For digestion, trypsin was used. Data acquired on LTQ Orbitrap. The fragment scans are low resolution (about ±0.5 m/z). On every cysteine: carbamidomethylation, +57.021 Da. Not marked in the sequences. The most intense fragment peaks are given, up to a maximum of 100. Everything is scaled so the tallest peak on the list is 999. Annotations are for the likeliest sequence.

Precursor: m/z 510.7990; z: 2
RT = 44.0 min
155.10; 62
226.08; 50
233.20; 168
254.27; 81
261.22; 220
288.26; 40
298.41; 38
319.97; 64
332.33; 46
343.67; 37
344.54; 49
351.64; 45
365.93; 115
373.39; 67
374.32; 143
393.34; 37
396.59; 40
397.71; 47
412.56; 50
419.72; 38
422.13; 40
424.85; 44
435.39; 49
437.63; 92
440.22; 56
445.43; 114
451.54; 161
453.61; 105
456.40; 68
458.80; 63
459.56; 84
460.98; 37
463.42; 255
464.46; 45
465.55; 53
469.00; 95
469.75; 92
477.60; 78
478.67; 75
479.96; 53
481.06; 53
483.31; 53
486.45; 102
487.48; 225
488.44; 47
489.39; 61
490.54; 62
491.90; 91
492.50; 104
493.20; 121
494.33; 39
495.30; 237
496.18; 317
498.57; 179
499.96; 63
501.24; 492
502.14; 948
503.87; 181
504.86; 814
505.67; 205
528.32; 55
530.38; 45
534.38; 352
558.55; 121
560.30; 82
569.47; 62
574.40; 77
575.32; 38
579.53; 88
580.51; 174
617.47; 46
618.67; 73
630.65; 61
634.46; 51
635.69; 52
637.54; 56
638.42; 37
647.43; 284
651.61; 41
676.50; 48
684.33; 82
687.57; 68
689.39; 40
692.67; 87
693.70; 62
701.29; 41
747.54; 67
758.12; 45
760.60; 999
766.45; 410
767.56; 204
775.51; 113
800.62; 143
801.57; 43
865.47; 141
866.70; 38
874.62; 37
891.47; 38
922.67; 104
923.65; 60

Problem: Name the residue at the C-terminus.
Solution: That is lysine (K).

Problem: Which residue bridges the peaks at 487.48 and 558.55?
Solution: The match is alanine (A): gap 71.07, residue mass 71.04.

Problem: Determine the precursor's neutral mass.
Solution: It comes to 1019.583 Da, via (m/z − 1.00728) × 2.

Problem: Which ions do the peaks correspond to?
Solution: 332.33 y3+ +QGK | 463.42 y4+ +M | 534.38 y5+ +A | 647.43 y6+ +L | 760.60 y7+ +L | 437.63 y8++ +I | 261.22 b2+ +FI | 374.32 b3+ +L | 487.48 b4+ +L | 558.55 b5+ +A | 874.62 b8+ +MQG | 800.62 b7-NH3+ | 233.20 a2+ | 502.14 precursor-H2O++ | 464.46 y4+ M+1 | 488.44 b4+ M+1 | 801.57 b7-NH3+ M+1

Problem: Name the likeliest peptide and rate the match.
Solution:
  FILLAMQGK (99%)

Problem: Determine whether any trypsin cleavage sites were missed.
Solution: No missed sites.